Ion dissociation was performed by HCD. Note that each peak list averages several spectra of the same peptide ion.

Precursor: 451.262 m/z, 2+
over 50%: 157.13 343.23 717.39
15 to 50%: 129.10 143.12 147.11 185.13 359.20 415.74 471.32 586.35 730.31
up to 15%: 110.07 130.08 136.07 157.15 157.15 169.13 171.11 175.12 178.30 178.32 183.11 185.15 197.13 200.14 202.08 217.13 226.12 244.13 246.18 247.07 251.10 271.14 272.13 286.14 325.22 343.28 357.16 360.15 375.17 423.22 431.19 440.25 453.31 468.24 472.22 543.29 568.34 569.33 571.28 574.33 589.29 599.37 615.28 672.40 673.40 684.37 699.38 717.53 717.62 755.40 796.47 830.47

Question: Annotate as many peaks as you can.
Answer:
y1 +K 147.11
y2 +V 246.18
y3 +P 343.23
y4 +K 471.32
y5 +D 586.35
y6 +M 717.39
y6^2 359.20
y7 +L 830.47
y7^2 415.74
b2 +AL 185.13
b4 +MD 431.19
b7 +KPV 755.40
y1-18 129.10
y1-17 130.08
y3-18 325.22
y4-18 453.31
y5-18 568.34
y6-18 699.38
a2 157.13
PV-28 internal 169.13
PV internal 197.13
DK internal 244.13
MD internal 247.07
LMD internal 360.15
MDK internal 375.17
DKPV internal 440.25
MDKP internal 472.22

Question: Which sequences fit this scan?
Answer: {"ALMDKPVK": "99%"}